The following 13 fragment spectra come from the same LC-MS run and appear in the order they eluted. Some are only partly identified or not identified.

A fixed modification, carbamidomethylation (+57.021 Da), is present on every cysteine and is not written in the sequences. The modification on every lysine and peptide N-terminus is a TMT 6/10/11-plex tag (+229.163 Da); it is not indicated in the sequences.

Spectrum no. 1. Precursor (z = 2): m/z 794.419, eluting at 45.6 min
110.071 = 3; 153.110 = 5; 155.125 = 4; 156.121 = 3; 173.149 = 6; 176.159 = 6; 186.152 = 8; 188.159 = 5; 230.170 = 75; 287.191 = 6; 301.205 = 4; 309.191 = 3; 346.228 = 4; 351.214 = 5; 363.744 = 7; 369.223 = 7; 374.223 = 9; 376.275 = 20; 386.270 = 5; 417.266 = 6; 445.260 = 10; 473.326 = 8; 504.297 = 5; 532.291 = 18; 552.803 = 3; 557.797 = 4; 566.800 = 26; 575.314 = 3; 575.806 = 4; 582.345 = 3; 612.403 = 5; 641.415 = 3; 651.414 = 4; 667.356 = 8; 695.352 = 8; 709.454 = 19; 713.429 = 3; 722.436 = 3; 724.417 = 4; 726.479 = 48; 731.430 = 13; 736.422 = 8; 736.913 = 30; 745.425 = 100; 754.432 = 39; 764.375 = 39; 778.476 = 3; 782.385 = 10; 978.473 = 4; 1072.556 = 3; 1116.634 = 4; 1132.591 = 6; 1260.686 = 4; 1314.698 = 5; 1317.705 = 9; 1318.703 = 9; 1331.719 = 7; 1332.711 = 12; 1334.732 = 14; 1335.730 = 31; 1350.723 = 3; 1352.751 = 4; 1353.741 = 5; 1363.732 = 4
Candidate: GSASYS[Phospho]PPRK
Conf.: firm, 99%
Elemental formula: C61[13C]8H113N16[15N]2O22P
Intensity explained: 53%
Measured neutral mass: 1586.823 Da
Assigned peaks: 230.17: cleaved tag, 287.19: b1, 346.23: a2, 351.21: int(PPR), 374.22: b2, 376.28: y1, 417.27: a3, 445.26: b3, 504.30: a4, 532.29: b4, 557.80: b9-H3PO4^2, 612.40: y3-NH3, 667.36: a5, 695.35: b5, 709.45: y4-NH3, 726.48: y4, 745.43: precursor-H3PO4^2, 764.38: b6-H3PO4, 1116.63: y8-H3PO4

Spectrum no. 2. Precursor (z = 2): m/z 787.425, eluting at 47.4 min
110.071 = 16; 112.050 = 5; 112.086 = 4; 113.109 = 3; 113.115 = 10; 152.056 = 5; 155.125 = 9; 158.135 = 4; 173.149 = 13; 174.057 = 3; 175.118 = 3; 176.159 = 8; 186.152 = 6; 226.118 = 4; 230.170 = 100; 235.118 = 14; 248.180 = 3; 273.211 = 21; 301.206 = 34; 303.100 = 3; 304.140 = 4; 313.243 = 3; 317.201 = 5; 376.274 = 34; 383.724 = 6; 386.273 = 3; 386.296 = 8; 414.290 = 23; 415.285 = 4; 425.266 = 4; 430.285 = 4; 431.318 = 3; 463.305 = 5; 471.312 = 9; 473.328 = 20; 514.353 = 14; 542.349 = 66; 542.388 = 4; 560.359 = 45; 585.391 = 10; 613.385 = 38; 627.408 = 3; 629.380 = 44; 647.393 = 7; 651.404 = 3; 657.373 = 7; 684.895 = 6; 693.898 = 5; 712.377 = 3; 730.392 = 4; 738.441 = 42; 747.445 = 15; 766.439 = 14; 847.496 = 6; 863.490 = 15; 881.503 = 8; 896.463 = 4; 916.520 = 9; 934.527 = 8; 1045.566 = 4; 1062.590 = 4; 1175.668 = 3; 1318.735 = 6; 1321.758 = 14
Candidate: ALQAPHS[Phospho]PSK
Conf.: good, 90%
Elemental formula: C61[13C]8H115N16[15N]2O21P
Intensity explained: 71%
Measured neutral mass: 1572.835 Da
Assigned peaks: 110.07: immonium H, 230.17: cleaved tag, 235.12: int(PH), 273.21: a1, 301.21: b1, 376.27: y1, 383.72: y5-H3PO4^2, 386.30: a2, 414.29: b2, 463.31: y2, 514.35: a3, 542.35: b3, 560.36: y3, 585.39: a4, 613.39: b4, 629.38: y4-H3PO4, 738.44: precursor-H3PO4^2, 766.44: y5-H3PO4, 847.50: b6, 863.49: y6-H3PO4, 916.52: b7-H3PO4, 934.53: y7-H3PO4, 1062.59: y8-H3PO4, 1175.67: y9-H3PO4

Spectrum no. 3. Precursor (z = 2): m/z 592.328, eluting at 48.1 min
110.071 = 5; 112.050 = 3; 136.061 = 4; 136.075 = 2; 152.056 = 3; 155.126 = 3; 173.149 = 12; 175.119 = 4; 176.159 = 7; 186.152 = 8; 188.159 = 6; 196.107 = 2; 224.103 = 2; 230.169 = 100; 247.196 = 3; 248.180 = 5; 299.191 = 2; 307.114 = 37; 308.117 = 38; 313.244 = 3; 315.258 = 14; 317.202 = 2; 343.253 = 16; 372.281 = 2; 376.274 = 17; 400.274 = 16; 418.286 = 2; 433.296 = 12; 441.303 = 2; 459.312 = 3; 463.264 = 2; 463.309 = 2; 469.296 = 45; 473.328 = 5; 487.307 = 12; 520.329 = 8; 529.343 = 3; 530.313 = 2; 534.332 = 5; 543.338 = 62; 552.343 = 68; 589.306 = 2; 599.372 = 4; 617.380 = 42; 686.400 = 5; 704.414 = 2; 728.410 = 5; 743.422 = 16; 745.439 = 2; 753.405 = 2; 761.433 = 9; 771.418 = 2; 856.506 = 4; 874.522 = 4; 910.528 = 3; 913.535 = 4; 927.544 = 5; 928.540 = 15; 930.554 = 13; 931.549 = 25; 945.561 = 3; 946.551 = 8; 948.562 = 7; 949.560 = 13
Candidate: LGS[Phospho]PSGK
Conf.: firm, 99%
Elemental formula: C43[13C]8H89N10[15N]2O17P
Intensity explained: 48%
Measured neutral mass: 1182.641 Da
Assigned peaks: 230.17: cleaved tag, 315.26: a1, 343.25: b1, 372.28: a2, 376.27: y1, 400.27: b2, 433.30: y2, 469.30: b3-H3PO4, 520.33: y3, 543.34: precursor-H3PO4^2, 599.37: y4-H2O, 617.38: y4, 686.40: y5-H3PO4, 743.42: y6-H3PO4

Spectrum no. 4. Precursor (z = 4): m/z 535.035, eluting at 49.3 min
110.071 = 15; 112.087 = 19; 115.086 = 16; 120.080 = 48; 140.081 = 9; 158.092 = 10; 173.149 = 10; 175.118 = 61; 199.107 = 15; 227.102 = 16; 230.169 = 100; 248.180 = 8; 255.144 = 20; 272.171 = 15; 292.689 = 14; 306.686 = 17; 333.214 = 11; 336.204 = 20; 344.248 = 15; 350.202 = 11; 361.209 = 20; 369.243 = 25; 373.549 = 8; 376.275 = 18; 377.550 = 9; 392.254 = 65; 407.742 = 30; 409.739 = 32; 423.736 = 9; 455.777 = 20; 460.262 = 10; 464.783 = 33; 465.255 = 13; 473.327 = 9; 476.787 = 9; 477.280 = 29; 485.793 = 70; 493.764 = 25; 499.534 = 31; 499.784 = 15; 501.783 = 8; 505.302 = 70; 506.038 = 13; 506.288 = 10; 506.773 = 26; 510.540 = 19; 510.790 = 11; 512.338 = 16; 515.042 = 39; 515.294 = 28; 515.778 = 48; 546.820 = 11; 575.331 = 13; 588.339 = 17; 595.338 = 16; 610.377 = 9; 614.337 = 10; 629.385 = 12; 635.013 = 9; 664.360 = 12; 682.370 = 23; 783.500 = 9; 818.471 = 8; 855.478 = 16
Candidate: RPESFTT[Phospho]PEGPKPR
Conf.: fair, 80%
Close rivals: RPESFT[Phospho]TPEGPKPR [speculative, 15%]
Localization is not certain.
Measured neutral mass: 2136.111 Da
Assigned peaks (best match): 112.09: immonium R-NH3, 120.08: immonium F, 158.09: y1-NH3, 175.12: y1, 230.17: cleaved tag, 255.14: y2-NH3, 272.17: y2, 306.69: b3^2, 350.20: b4^2, 392.25: y5^2, 423.74: b5^2, 465.26: b6-H2O^2, 505.30: y7^2, 510.54: precursor-H3PO4^4, 510.79: precursor-H3PO4^4+i, 512.34: int(GPK), 515.78: b7-H3PO4^2, 546.82: y8-H3PO4^2, 595.34: b3-NH3, 682.37: b4-NH3, 783.50: y5

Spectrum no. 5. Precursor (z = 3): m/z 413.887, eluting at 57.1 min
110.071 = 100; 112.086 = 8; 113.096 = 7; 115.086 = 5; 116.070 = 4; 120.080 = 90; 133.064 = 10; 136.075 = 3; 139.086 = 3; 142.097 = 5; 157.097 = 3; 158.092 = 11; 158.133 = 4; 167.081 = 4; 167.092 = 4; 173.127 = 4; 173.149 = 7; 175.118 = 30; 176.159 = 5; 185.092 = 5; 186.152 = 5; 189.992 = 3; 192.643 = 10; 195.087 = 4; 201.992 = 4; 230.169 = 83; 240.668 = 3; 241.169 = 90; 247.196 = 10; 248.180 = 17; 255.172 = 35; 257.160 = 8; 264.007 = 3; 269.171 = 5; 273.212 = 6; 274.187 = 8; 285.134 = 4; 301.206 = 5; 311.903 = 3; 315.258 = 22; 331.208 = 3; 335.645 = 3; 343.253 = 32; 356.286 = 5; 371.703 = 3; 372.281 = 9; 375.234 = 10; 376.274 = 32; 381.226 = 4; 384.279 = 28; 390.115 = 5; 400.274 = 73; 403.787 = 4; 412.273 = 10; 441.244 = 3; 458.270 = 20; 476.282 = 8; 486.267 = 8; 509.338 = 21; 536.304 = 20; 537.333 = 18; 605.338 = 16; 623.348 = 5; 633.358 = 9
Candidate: LGHFT[Phospho]TVR
Conf.: good, 95%
Elemental formula: C50[13C]4H88N14[15N]O16P
Intensity explained: 59%
Measured neutral mass: 1238.639 Da
Assigned peaks: 110.07: immonium H, 112.09: immonium R-NH3, 120.08: immonium F, 158.09: y1-NH3, 167.09: int(GH-CO), 175.12: y1, 195.09: int(GH), 230.17: cleaved tag, 257.16: y2-NH3, 269.17: b3^2, 274.19: y2, 285.13: int(HF), 315.26: a1, 343.25: b1, 371.70: y6-H3PO4^2, 372.28: a2, 375.23: y3, 381.23: precursor-H3PO4^3, 400.27: b2, 458.27: y4-H3PO4, 509.34: a3, 537.33: b3, 605.34: y5-H3PO4

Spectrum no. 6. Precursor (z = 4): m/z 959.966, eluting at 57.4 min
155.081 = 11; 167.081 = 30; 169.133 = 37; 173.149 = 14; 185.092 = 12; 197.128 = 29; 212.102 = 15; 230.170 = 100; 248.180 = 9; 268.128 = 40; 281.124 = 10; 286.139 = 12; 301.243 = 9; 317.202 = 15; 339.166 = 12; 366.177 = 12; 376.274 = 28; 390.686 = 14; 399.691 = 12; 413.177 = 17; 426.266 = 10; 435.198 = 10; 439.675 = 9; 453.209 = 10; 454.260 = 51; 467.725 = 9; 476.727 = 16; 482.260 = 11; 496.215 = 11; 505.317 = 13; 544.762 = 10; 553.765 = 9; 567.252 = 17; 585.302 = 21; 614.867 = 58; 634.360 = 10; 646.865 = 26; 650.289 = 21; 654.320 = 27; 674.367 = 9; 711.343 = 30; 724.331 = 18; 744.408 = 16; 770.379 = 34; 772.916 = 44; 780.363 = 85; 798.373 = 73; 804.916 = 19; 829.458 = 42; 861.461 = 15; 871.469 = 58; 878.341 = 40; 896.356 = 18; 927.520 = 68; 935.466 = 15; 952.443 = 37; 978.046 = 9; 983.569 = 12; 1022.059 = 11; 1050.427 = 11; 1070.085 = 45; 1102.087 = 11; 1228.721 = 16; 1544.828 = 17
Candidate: SHMS[Phospho]GSPGPGGSNTAPSTPVIGGSDKPGM[Oxidation]EEK
Conf.: good, 85%
Close rivals: SHMSGS[Phospho]PGPGGSNTAPSTPVIGGSDKPGM[Oxidation]EEK [speculative, 15%]
Localization is not certain.
Elemental formula: C149[13C]12H262N40[15N]3O58PS2
Intensity explained: 67%
Measured neutral mass: 3835.835 Da
Assigned peaks (best match): 212.10: int(GPG), 230.17: cleaved tag, 268.13: int(PST-H2O), 286.14: int(PST), 317.20: b1, 339.17: int(SPGP), 366.18: int(PGPGG), 376.27: y1, 399.69: b6-H3PO4^2, 413.18: int(PGGSN), 426.27: a2, 439.68: b6-H2O^2, 453.21: int(PGPGGS), 454.26: b2, 476.73: b8-H3PO4^2, 482.26: int(PSTPV), 505.32: y2, 553.77: b10-H3PO4^2, 585.30: b3, 614.87: y7-CH4SO^2, 634.36: y3, 646.87: y7^2, 654.32: b4-H3PO4, 711.34: b5-H3PO4, 772.92: y11-CH4SO^2, 798.37: b6-H3PO4, 804.92: y11^2, 829.46: y12-CH4SO^2, 861.46: y12^2, 871.47: y6-CH4SO, 878.34: b6-H2O, 896.36: b6, 935.47: y6, 952.44: b8-H3PO4, 1050.43: b8, 1070.09: y17-CH4SO^2, 1102.09: y17^2, 1228.72: y7-CH4SO, 1544.83: y11-CH4SO

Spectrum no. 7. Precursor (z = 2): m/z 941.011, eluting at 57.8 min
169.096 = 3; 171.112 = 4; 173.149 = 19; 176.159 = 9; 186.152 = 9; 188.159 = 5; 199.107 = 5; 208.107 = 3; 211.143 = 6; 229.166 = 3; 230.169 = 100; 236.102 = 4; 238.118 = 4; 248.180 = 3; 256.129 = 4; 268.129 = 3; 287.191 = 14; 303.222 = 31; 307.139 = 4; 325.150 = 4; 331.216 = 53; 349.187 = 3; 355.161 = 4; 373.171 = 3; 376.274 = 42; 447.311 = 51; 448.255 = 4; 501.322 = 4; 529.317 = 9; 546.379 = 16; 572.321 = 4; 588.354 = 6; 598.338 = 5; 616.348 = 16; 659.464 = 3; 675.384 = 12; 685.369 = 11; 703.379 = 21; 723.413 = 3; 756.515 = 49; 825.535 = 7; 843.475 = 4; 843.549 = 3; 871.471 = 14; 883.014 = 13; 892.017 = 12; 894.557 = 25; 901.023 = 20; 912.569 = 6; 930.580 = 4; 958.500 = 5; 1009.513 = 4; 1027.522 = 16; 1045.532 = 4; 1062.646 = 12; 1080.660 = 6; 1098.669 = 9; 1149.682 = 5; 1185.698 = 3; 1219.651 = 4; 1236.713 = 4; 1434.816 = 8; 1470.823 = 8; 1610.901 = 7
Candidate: TPTSSPASS[Phospho]PLVAK
Conf.: firm, 98%
Elemental formula: C74[13C]8H140N17[15N]2O28P
Intensity explained: 70%
Measured neutral mass: 1880.007 Da
Assigned peaks: 169.10: int(PA), 171.11: int(VA), 199.11: int(PT), 211.14: int(PL), 230.17: cleaved tag, 238.12: int(SPA-H2O), 256.13: int(SPA), 303.22: a1, 331.22: b1, 373.17: int(PTSS), 376.27: y1, 447.31: y2, 501.32: a3, 529.32: b3, 546.38: y3, 588.35: a4, 598.34: b4-H2O, 616.35: b4, 659.46: y4, 675.38: a5, 685.37: b5-H2O, 703.38: b5, 756.52: y5, 825.54: y6-H3PO4, 843.48: a7, 871.47: b7, 892.02: precursor-H3PO4^2, 912.57: y7-H3PO4, 958.50: b8, 1027.52: b9-H3PO4, 1080.66: y9-H3PO4

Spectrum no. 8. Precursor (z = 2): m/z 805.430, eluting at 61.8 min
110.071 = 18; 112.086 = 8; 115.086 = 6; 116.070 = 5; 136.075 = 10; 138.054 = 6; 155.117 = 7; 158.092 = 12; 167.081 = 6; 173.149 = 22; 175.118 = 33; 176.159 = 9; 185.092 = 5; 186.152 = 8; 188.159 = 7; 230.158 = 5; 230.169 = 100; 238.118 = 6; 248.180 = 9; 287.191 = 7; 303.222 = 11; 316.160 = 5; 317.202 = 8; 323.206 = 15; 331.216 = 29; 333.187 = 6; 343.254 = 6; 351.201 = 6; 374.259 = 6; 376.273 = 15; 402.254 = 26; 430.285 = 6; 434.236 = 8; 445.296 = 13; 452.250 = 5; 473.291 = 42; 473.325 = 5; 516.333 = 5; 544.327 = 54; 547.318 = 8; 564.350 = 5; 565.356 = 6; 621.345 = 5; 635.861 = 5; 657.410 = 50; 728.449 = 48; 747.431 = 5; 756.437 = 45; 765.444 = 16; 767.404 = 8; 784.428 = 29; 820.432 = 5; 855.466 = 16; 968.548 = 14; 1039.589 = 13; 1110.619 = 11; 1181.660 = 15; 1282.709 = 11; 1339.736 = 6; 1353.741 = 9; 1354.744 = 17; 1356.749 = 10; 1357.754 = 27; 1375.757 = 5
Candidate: TAAALAPAS[Phospho]LTSAR
Conf.: firm, 99%
Elemental formula: C63[13C]4H118N18[15N]O24P
Intensity explained: 64%
Measured neutral mass: 1608.845 Da
Assigned peaks: 112.09: immonium R-NH3, 158.09: y1-NH3, 175.12: y1, 230.17: cleaved tag, 303.22: a1, 316.16: y3-NH3, 331.22: b1, 333.19: y3, 374.26: a2, 402.25: b2, 434.24: y4, 445.30: a3, 473.29: b3, 516.33: a4, 544.33: b4, 547.32: y5, 657.41: b5, 728.45: b6, 756.44: precursor-H3PO4^2, 784.43: y8-H3PO4, 855.47: y9-H3PO4, 968.55: y10-H3PO4, 1039.59: y11-H3PO4, 1110.62: y12-H3PO4, 1181.66: y13-H3PO4

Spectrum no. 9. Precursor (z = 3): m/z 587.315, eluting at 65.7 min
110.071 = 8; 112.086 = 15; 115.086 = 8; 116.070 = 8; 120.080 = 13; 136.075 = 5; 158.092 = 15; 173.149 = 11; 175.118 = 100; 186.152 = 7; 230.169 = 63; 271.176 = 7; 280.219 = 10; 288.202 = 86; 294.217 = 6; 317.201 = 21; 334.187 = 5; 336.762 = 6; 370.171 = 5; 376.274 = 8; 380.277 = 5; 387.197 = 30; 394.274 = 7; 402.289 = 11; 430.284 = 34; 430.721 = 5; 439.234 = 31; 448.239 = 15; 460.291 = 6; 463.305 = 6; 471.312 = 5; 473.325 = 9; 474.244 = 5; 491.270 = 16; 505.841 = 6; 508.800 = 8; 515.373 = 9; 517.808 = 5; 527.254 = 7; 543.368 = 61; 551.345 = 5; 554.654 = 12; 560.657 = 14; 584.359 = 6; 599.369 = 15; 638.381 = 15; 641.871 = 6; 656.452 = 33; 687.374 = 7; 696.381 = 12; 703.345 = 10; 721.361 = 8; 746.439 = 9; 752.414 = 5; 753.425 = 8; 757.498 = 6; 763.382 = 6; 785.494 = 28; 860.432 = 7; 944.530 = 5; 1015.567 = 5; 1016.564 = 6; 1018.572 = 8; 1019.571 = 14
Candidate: SLLLEPPRGT[Phospho]PDR
Conf.: firm, 99%
Elemental formula: C71[13C]4H128N20[15N]O25P
Intensity explained: 54%
Measured neutral mass: 1758.923 Da
Assigned peaks: 112.09: immonium R-NH3, 158.09: y1-NH3, 175.12: y1, 230.17: cleaved tag, 317.20: b1, 370.17: y3-NH3, 387.20: y3, 402.29: a2, 430.28: b2, 439.23: y8-H3PO4^2, 515.37: a3, 527.25: y5-H3PO4, 543.37: b3, 554.65: precursor-H3PO4^3, 638.38: b10-H3PO4^2, 656.45: b4, 687.37: b10^2, 757.50: a5, 785.49: b5

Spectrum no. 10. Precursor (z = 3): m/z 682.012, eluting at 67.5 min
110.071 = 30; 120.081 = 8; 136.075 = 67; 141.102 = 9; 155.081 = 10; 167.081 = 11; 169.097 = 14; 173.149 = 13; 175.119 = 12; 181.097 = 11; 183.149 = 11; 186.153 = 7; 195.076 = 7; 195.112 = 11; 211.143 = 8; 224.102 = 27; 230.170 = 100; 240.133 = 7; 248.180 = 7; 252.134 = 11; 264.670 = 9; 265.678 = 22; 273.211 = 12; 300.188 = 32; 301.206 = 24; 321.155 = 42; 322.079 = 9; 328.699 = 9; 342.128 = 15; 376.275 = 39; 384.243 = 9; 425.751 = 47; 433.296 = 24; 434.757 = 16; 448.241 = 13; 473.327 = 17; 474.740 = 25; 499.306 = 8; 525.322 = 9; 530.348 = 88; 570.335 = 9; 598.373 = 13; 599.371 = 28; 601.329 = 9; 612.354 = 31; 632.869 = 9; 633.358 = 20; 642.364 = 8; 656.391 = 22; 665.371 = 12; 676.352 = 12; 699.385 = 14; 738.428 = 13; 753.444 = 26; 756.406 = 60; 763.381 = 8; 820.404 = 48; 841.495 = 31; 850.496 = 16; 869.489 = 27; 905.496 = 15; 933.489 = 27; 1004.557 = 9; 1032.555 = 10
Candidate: AM[Oxidation]LDSGIYPPGS[Phospho]PGK
Conf.: firm, 99%
Elemental formula: C82[13C]8H145N18[15N]2O29PS
Intensity explained: 68%
Measured neutral mass: 2043.014 Da
Assigned peaks: 136.08: immonium Y, 155.08: int(PG), 195.11: int(PP), 230.17: cleaved tag, 252.13: int(PPG), 265.68: y3^2, 273.21: a1, 300.19: y4-H3PO4^2, 301.21: b1, 322.08: int(PGS[Phospho]), 328.70: y5-H3PO4^2, 376.28: y1, 384.24: b2-CH4SO, 425.75: y7-H3PO4^2, 433.30: y2, 448.24: b2, 474.74: y7^2, 530.35: y3, 599.37: y4-H3PO4, 612.35: b4-CH4SO, 656.39: y5-H3PO4, 676.35: b4, 699.39: b5-CH4SO, 753.44: y6-H3PO4, 756.41: b6-CH4SO, 763.38: b5, 820.40: b6, 850.50: y7-H3PO4, 869.49: b7-CH4SO, 905.50: a7, 933.49: b7, 1032.56: b8-CH4SO

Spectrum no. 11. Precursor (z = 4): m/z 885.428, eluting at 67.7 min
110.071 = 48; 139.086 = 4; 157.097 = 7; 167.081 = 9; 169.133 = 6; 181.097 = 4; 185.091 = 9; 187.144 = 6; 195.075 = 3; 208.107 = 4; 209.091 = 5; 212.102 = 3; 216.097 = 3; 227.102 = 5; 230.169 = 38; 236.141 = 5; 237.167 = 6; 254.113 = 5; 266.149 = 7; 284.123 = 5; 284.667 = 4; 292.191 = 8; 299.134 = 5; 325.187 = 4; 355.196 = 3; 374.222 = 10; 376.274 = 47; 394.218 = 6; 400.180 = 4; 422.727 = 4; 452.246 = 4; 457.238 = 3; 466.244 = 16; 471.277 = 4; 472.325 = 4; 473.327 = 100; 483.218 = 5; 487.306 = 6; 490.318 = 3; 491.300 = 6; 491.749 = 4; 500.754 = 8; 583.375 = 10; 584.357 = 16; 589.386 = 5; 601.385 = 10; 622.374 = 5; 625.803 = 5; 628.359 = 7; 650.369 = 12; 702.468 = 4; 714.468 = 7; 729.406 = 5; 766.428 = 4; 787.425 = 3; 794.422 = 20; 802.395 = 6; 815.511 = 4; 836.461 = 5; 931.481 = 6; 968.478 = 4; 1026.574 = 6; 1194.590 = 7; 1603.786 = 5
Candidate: SLGYHGSS[Phospho]YSPEGVEPVSPVSSPSLTHDK
Conf.: tentative, 60%
Close rivals: SLGYHGSSYS[Phospho]PEGVEPVSPVSSPSLTHDK [speculative, 20%]
Localization is not certain.
Measured neutral mass: 3537.683 Da
Assigned peaks (best match): 110.07: immonium H, 230.17: cleaved tag, 284.12: int(PEG), 376.27: y1, 394.22: b5^2, 422.73: b6^2, 457.24: b7-H2O^2, 466.24: b7^2, 487.31: b3, 491.30: y2, 500.75: b8-H3PO4^2, 622.37: a4, 625.80: b10-H3PO4^2, 628.36: y3, 650.37: b4, 729.41: y4, 787.43: b5, 931.48: b7, 1026.57: y7

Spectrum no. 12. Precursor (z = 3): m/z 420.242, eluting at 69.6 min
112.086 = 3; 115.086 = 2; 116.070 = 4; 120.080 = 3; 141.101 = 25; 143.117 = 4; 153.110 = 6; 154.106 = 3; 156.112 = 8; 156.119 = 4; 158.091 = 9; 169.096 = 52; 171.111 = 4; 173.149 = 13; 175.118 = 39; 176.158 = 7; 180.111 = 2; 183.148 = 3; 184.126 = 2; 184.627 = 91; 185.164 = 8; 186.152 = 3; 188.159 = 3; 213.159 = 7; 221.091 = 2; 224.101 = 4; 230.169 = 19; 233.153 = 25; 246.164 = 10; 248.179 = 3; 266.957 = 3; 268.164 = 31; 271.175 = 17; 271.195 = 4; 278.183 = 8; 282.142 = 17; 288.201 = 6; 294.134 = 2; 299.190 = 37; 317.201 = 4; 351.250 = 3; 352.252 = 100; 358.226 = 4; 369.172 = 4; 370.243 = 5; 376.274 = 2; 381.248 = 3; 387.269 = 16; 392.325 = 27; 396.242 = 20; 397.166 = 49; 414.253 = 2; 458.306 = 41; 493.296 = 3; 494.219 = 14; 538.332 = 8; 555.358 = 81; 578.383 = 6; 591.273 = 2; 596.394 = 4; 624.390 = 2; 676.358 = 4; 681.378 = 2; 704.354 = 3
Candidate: S[Phospho]PPLPAVIR
Conf.: firm, 99%
Elemental formula: C52[13C]4H97N13[15N]O16P
Intensity explained: 43%
Measured neutral mass: 1257.704 Da
Assigned peaks: 112.09: immonium R-NH3, 158.09: y1-NH3, 175.12: y1, 230.17: cleaved tag, 268.16: int(PAV), 271.18: y2-NH3, 278.18: y5^2, 288.20: y2, 369.17: a1, 370.24: y3-NH3, 381.25: int(LPAV), 387.27: y3, 396.24: b2-H3PO4, 397.17: b1, 458.31: y4, 493.30: b3-H3PO4, 494.22: b2, 538.33: y5-NH3, 555.36: y5, 591.27: b3, 676.36: a4, 704.35: b4

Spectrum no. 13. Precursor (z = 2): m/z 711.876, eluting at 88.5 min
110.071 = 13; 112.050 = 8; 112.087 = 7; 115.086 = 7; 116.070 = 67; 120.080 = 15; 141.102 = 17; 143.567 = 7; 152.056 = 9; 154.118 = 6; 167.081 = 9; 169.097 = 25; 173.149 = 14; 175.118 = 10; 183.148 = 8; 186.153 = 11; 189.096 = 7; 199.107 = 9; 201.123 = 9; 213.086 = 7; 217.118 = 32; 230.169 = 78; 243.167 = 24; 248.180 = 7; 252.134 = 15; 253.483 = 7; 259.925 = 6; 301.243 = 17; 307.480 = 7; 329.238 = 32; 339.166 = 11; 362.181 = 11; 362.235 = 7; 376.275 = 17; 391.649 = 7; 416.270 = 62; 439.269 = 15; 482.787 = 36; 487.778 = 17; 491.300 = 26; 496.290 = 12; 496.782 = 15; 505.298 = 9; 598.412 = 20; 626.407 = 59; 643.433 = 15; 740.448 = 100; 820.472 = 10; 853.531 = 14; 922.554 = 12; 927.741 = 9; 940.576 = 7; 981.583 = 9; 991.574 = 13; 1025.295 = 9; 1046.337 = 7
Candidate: VSPLNLSS[Phospho]VTP
Conf.: tentative, 55%
Close rivals: VSPLNLS[Phospho]SVTP [tentative, 40%]
Localization is not certain.
Measured neutral mass: 1421.737 Da
Assigned peaks (best match): 116.07: y1, 199.11: y2-H2O, 201.12: int(LS), 217.12: y2, 230.17: cleaved tag, 301.24: a1, 329.24: b1, 416.27: b2, 598.41: a4, 626.41: b4, 740.45: b5, 853.53: b6, 922.55: b7-H2O

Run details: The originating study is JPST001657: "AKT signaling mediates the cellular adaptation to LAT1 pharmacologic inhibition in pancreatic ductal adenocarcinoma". The analysed material came from Homo sapiens. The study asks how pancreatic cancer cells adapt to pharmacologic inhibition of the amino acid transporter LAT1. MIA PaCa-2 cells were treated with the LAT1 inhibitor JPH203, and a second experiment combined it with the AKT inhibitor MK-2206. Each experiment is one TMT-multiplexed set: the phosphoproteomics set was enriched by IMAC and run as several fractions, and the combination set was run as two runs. The peptides result from digestion with trypsin. Analysis was carried out on Q Exactive.